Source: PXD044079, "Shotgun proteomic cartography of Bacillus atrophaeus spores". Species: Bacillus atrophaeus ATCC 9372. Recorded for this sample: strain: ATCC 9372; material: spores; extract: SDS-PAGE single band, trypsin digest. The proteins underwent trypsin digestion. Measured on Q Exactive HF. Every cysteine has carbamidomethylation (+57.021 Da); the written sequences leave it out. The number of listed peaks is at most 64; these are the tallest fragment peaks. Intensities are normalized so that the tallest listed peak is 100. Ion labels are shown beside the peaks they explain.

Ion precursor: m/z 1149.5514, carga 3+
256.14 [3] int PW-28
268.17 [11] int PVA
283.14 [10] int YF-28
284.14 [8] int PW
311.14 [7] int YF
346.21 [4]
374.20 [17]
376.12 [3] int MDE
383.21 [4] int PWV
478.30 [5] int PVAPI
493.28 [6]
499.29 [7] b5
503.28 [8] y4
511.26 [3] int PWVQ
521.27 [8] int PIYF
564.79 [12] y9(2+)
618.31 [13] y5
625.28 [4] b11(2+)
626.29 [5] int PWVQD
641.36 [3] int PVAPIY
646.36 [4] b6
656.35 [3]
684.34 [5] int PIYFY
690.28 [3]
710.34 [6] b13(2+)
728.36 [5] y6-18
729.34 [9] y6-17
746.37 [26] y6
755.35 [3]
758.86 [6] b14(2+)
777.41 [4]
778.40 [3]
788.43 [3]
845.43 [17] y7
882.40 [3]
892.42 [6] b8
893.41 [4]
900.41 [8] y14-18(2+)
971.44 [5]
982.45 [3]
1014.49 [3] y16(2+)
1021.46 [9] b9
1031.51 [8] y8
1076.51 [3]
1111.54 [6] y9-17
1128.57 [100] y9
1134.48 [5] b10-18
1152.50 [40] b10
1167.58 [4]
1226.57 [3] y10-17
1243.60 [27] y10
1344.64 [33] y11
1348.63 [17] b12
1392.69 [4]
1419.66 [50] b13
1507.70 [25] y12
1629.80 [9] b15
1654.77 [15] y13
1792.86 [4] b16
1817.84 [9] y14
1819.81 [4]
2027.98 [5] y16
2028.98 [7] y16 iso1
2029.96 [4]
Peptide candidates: {"KAEGIFMDEMPVAPIYFYTDPWVQDENLK": "high"}
Theoretical neutral mass: 3445.6251 Da; Matched intensity: 88%; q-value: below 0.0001; Protein's organism: Bacillus atrophaeus; Order taken from the database: K1-I5, M7-D8, E26-K29